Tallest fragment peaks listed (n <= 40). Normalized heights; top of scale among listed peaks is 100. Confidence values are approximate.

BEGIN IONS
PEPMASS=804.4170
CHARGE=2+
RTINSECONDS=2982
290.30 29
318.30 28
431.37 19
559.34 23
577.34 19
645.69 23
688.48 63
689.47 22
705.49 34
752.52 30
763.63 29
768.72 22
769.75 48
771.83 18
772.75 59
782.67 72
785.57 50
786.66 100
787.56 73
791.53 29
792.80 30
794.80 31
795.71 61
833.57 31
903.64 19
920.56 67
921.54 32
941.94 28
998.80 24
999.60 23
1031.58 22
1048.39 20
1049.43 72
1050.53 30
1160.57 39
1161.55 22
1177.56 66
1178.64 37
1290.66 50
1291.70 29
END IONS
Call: (cam)-FLLQESQQETTVK
Probability: 70%
Other possibilities: none found
Neutral mass: 1606.819 Da
Assigned peaks:
577.34 → y5
705.49 → y6 +Q
833.57 → y7 +Q
920.56 → y8 +S
1049.43 → y9 +E
1177.56 → y10 +Q
1290.66 → y11 +L
318.30 → b2 +(cam)-FL
431.37 → b3 +L
559.34 → b4 +Q
688.48 → b5 +E
903.64 → b7 +SQ
1031.58 → b8 +Q
1160.57 → b9 +E
290.30 → a2
795.71 → precursor-H2O^2+
689.47 → b5 M+1
921.54 → y8 M+1
1050.53 → y9 M+1
1161.55 → b9 M+1
1178.64 → y10 M+1
1291.70 → y11 M+1

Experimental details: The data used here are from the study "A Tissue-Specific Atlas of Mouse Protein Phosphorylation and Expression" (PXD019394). The sample was prepared from Mus musculus. Experimental condition: run type: fraction series; material: brain; extract: whole proteome, in-gel tryptic digest; fraction: 1. Proteins were cut into peptides with trypsin. The instrument was LTQ Orbitrap, and the fragmentation method was CID. Low-resolution MS/MS; allow 0.5 m/z on fragment masses.